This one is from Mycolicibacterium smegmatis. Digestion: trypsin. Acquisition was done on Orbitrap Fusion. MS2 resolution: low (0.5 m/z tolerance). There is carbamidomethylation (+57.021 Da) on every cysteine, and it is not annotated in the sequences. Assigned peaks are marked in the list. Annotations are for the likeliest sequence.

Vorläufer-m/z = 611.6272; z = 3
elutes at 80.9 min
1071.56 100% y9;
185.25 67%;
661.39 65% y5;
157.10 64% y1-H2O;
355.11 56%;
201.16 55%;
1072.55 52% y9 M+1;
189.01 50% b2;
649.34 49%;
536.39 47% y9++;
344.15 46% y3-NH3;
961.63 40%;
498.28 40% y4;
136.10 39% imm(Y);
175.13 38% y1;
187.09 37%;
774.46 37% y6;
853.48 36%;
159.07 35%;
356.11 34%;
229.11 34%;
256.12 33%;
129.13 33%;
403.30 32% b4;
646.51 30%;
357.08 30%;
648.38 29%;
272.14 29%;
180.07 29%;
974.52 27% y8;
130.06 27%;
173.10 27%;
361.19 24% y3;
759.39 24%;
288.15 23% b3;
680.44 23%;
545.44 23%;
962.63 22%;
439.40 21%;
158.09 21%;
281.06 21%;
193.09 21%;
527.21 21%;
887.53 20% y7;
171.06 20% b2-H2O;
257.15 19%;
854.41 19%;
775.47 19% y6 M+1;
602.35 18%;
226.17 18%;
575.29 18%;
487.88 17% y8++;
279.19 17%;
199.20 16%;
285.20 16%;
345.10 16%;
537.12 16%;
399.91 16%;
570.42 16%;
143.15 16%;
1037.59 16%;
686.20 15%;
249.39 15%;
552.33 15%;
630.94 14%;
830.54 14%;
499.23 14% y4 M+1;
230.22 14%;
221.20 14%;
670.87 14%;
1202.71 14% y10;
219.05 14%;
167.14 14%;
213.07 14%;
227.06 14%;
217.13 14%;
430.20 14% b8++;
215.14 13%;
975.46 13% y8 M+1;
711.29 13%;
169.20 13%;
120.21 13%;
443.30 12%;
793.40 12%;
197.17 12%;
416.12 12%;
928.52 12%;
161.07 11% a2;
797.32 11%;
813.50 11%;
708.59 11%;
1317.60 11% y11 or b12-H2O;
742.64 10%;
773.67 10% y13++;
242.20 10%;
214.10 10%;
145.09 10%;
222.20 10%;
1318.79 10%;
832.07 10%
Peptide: MGVDIDMPSLIYHGER
Reliability: 99%
Modifications: none; Molecular formula: C79H125N21O25S2; Intensity explained: 36%; Cleavages seen: 12 of 15; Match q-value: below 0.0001; Protein: Putative S-adenosyl-L-methionine-dependent methyltransferase MSMEG_1479/MSMEI_1443 (MSMEG_1479, A0QSH3); Protein positions: 238-253; Neutral mass: 1831.860 Da